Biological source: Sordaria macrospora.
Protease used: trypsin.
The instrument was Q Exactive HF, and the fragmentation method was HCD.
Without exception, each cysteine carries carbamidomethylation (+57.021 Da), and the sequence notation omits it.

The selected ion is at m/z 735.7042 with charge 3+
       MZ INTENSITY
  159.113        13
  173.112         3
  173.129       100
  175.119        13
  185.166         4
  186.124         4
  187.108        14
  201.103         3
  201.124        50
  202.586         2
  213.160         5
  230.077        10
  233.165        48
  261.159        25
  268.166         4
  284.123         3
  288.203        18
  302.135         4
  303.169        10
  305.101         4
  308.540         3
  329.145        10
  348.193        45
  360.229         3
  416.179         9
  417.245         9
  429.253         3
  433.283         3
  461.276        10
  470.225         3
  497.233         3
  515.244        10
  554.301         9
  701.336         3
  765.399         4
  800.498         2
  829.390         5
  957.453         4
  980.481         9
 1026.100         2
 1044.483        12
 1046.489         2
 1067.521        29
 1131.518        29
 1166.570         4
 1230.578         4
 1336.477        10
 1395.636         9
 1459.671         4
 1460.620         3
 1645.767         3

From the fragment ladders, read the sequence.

Precursor m/z 735.7042 at 3+ works out to 2204.091 Da neutral mass.

y series from the C-terminal end, starting value H2O + H+ (19.018):
y1 175.119: +156.101 = R
y2 288.203: +113.084 = L/I
y3 417.245: +129.042 = E
y4 554.301: +137.056 = H
y5 701.336: +147.035 = M(+15.99)
y6 829.390: +128.054 = Q
y7 957.453: +128.063 = Q
y8 1044.483: +87.030 = S
y9 1131.518: +87.035 = S
y10 1230.578: +99.060 = V
y(n) 1645.767: +415.189 = a stretch of undetermined residues
Step from the last y ion to MH+: 559.33 = a stretch of undetermined residues

b series (read from the N-terminus; start 1.007, a proton):
b2 201.124: +200.117 = a gap that may be L/I + S, or T + V (this step gives no order)
b3 348.193: +147.069 = F
b4 461.276: +113.083 = L/I

b 461.276 plus y 1645.767 differs from the neutral mass plus two protons by 99.06 = V

Sequence with mass gaps: [200.117]FLV[415.189]VSSQQM(ox)HELR. Any L could be I.

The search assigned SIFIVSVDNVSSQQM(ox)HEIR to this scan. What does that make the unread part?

200.117 Da is SI, whose residues add up to 200.116.
415.189 Da is SVDN, whose residues add up to 415.170.
Calculated mass 2204.090 Da; observed 2204.091 Da.

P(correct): 99%
Assignments:
ion	m/z
y1	175.119
y2	288.203
y3	417.245
y4	554.301
y5	701.336
y6	829.390
y7	957.453
y8	1044.483
y9	1131.518
y10	1230.578
y12	1459.671
y14	1645.767
b2	201.124
b3	348.193
b4	461.276
y6-CH4SO	765.399
y7-H2O++	470.225
y9-CH4SO	1067.521
a2	173.129
a4	433.283
internal VS-CO	159.113
internal IV-CO	185.166
internal VS	187.108
internal IV	213.160
internal DN	230.077
internal IF-CO	233.165
internal IF	261.159
internal SVD-H2O	284.123
internal SVD	302.135
internal VDN	329.145
internal FIV	360.229
internal SVDN	416.179